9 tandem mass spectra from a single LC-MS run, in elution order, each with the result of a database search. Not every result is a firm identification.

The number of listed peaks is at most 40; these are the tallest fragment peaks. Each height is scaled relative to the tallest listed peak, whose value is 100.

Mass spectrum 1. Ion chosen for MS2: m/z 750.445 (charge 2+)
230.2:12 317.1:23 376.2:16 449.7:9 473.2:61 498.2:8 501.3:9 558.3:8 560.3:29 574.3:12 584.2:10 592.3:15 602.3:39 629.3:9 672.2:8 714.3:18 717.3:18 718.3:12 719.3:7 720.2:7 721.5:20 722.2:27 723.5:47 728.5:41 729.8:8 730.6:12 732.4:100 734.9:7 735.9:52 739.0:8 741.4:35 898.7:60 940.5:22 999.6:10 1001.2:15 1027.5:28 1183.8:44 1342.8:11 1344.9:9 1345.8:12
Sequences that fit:
* (tmt)-SPSTPAK(ac)SPK(tmt), probability 99%
Ion assignments: b1 = 317.1; y1 = 376.2; y6++ = 449.7; a3 or y2 = 473.2; b3 = 501.3; y3 = 560.3; a4 = 574.3; b4-H2O = 584.2; y9++ = 592.3; b4 = 602.3; y4 = 730.6; precursor-H2O++ = 741.4; y6 = 898.7; b7 = 940.5; y7 = 999.6; b8 = 1027.5; y9 = 1183.8

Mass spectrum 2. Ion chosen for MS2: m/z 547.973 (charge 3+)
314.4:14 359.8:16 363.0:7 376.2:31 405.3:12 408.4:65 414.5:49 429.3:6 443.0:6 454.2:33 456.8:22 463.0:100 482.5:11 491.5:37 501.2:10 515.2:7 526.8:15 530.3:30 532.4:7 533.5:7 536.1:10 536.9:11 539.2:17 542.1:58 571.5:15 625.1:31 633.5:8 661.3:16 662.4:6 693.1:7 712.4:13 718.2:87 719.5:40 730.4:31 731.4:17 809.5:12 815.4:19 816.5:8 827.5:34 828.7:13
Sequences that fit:
* (tmt)-DGVC(cam)GPPPSK(ac)K(tmt), probability 99%
Ion assignments: b5++ = 359.8; y1 = 376.2; y5-H2O++ = 405.3; b6++ = 408.4; y5++ or y9+++ = 414.5; b7++ = 456.8; y6++ = 463.0; y7++ = 491.5; b3 = 501.2; precursor-H2O+++ = 542.1; y8++ = 571.5; y3 = 633.5; b4 = 661.3; b4 M+1 = 662.4; y4-H2O = 712.4; b5 = 718.2; y4 = 730.4; y4 M+1 = 731.4; b6 = 815.4; b6 M+1 = 816.5; y5 = 827.5; y5 M+1 = 828.7

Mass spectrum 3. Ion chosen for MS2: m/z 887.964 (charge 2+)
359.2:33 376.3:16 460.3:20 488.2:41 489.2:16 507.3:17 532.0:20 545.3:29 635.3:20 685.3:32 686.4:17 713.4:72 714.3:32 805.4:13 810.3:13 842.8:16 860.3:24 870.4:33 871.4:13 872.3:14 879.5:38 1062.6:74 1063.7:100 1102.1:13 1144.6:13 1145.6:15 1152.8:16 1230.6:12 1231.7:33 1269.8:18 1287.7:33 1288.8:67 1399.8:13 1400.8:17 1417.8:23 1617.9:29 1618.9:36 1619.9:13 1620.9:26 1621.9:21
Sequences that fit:
* (tmt)-EEGPAPC(cam)K(ac)QMK(tmt), probability 99%
Ion assignments: b1 = 359.2; y1 = 376.3; a2 = 460.3; b2 = 488.2; b2 M+1 = 489.2; y2 = 507.3; y6++ = 532.0; b3 = 545.3; y3 = 635.3; b5 = 713.4; b5 M+1 = 714.3; y4 = 805.4; b6 = 810.3; y6 = 1062.6; y8 = 1230.6; y9 = 1287.7; b10 or y10-NH3 = 1399.8

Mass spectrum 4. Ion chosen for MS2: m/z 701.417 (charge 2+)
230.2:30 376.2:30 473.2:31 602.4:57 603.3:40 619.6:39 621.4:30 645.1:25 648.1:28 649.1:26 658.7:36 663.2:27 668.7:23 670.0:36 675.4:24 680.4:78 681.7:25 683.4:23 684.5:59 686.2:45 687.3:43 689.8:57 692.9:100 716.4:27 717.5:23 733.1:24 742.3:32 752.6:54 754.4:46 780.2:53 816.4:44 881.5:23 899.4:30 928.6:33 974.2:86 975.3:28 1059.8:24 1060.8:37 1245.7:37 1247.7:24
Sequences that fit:
* (tmt)-LTSGK(ac)LENLR, probability 60%
Ion assignments: y9 = 1059.8

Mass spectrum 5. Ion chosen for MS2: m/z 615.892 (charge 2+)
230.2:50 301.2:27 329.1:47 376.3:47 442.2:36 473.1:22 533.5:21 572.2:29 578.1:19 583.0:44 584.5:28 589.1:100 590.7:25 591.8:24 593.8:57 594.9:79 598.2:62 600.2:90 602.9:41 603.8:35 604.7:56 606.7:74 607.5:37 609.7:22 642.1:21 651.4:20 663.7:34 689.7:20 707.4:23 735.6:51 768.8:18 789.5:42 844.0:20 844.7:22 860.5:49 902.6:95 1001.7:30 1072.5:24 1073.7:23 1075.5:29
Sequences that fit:
* (tmt)-VIFTK(ac)PVR, probability 95%
Ion assignments: a1 = 301.2; b1 = 329.1; b2 = 442.2; b3 = 589.1; precursor-H2O++ = 606.7; y5 = 642.1; y6 = 789.5; b5 = 860.5; y7 = 902.6

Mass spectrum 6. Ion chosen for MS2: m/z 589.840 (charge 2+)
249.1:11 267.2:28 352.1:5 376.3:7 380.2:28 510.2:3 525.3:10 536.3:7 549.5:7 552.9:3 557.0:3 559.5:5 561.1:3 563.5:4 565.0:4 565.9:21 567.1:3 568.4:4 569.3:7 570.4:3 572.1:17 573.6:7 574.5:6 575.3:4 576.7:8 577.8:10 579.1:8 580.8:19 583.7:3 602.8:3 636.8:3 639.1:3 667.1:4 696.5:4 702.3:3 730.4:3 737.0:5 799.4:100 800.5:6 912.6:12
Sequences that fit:
* (ac)-SHLPMK(ac)LLR, probability 95%
Ion assignments: b2-H2O = 249.1; b2 = 267.2; a3 = 352.1; b3 = 380.2; y8++ = 525.3; precursor-H2O++ = 580.8; y5 = 702.3; y6 = 799.4; y6 M+1 = 800.5; y7 = 912.6

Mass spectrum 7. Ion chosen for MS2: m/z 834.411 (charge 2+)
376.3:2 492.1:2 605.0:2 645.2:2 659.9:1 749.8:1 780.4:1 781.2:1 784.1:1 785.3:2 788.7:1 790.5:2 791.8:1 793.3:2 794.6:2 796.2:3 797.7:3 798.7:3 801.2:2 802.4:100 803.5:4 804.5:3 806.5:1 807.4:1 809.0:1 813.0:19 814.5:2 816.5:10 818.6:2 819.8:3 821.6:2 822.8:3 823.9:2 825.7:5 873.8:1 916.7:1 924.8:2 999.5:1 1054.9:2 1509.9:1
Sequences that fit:
* (tmt)-MMLM(ox)STATAFYR, probability 80%
* (tmt)-M(ox)MLMSTATAFYR, probability 5%
Localization is not certain.
Ion assignments (top candidate): b2 = 492.1; b5-H2O = 821.6; precursor-H2O++ = 825.7

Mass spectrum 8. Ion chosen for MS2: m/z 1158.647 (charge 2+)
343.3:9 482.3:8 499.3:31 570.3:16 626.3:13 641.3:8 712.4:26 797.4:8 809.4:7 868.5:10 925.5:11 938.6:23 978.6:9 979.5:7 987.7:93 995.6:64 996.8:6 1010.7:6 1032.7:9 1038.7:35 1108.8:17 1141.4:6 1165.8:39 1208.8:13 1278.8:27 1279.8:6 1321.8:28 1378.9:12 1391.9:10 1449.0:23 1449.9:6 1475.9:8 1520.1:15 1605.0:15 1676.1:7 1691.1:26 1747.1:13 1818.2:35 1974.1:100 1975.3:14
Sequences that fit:
* (tmt)-LPGEGNAGLLGLGPEAAAPGK(ac)R, probability 99%
Ion assignments: b1 = 343.3; y4-NH3 = 482.3; y4 = 499.3; y5 = 570.3; b4 = 626.3; y6 = 641.3; y7 = 712.4; b6 = 797.4; b7 = 868.5; b8 = 925.5; y9 = 938.6; y10-NH3 or y21-H2O++ = 978.6; y21++ = 987.7; y10 = 995.6; y10 M+1 = 996.8; a9 = 1010.7; b9 = 1038.7; y11 = 1108.8; y12 = 1165.8; b11 = 1208.8; y13 = 1278.8; y13 M+1 = 1279.8; b12 = 1321.8; b13 = 1378.9; y14 = 1391.9; y15 = 1449.0; y15 M+1 = 1449.9; b14 = 1475.9; y16 = 1520.1; b15 = 1605.0; b16 = 1676.1; y18 = 1691.1; b17 = 1747.1; b18 = 1818.2; y21 = 1974.1; y21 M+1 = 1975.3

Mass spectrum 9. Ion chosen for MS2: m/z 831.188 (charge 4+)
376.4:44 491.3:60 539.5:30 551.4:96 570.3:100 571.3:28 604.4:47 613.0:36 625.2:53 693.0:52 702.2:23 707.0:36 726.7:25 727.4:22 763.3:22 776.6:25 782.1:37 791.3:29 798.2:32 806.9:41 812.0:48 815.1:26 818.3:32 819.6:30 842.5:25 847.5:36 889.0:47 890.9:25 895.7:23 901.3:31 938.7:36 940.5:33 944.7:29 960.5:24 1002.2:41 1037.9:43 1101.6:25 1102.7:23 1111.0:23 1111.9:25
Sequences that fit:
* (tmt)-NLIPFDQMTIEDLNEAFPETK(ac)LDK(tmt), probability 90%
Ion assignments: y1 = 376.4; y2 = 491.3; y7++ = 551.4; b3 = 570.3; b3 M+1 = 571.3; y3 = 604.4; b10++ = 702.2; y11++ = 782.1; b12-H2O++ = 815.1; y14++ = 960.5; b15++ = 1002.2; b16++ = 1037.9; y7 = 1101.6; b17++ = 1111.0

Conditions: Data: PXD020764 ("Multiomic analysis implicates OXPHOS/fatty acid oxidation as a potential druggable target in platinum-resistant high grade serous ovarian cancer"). The sample derives from Homo sapiens. Sample details: material: cells; health: high grade serous ovarian cancer; extract: acetyl-lysine peptide enrichment (acetylome); multiplexed conditions: cell line pairs (platinum-sensitive and resistant), carboplatin 8 h, 24 h or vehicle, plus bridge channel. The peptides come from proteins digested with trypsin. Fragmentation: CID; instrument: Orbitrap Fusion. The fragment scans are low resolution (about ±0.5 m/z).